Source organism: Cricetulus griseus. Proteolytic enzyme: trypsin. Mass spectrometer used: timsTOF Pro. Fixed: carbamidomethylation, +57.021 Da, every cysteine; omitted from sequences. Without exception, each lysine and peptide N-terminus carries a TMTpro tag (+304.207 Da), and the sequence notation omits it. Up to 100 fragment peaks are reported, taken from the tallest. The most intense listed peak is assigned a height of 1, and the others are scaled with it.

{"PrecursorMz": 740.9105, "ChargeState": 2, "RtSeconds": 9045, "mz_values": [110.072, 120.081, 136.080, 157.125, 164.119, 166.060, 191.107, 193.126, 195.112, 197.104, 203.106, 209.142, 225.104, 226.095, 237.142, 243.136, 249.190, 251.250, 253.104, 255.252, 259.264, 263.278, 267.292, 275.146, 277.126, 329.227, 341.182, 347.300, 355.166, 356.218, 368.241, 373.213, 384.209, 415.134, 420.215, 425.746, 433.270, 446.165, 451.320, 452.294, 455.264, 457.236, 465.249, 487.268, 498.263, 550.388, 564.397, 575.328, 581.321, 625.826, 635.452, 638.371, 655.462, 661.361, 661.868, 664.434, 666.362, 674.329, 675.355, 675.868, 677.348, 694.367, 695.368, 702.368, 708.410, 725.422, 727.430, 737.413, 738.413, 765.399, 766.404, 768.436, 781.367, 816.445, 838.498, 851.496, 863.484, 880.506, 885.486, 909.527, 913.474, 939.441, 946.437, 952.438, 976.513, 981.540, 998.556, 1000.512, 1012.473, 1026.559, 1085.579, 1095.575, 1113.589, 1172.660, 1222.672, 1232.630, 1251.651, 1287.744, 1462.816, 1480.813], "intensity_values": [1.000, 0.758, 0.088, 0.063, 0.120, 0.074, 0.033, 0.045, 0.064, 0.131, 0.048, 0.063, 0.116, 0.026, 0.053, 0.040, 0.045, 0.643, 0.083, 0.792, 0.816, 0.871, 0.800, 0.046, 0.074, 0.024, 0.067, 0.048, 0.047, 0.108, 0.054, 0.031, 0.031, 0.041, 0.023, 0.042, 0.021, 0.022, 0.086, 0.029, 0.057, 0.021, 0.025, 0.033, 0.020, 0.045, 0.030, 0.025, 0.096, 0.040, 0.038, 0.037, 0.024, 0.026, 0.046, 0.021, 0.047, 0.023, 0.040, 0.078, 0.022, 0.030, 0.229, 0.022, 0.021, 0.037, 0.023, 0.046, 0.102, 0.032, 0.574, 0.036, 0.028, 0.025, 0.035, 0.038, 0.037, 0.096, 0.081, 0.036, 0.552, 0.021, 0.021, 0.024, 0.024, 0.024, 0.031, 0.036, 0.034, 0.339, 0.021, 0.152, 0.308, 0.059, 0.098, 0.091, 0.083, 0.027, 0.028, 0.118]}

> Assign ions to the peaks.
[(455.264, "y4"), (581.321, "b2"), (695.368, "b3"), (766.404, "b4"), (913.474, "b5"), (1026.559, "b6"), (1113.589, "b7"), (625.826, "b8^2+"), (675.355, "b9^2+"), (768.436, "y7-18"), (1095.575, "b7-18"), (1232.630, "b8-18"), (666.362, "b9-18^2+"), (738.413, "a4"), (998.556, "a6"), (1480.813, "parent"), (110.072, "immonium H"), (120.081, "immonium F")]

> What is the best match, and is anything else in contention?
FENAFLSHVI (secure)

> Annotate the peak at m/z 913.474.
m/z 913.474, ion b5, the first 5 residues (FENAF), charge 1+.

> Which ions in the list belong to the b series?
b2, b3, b4, b5, b6, b7, b8 and b9.

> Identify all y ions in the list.
y4.

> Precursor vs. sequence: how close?
Compared with the calculated m/z (740.9096), the error amounts to +1.2 ppm.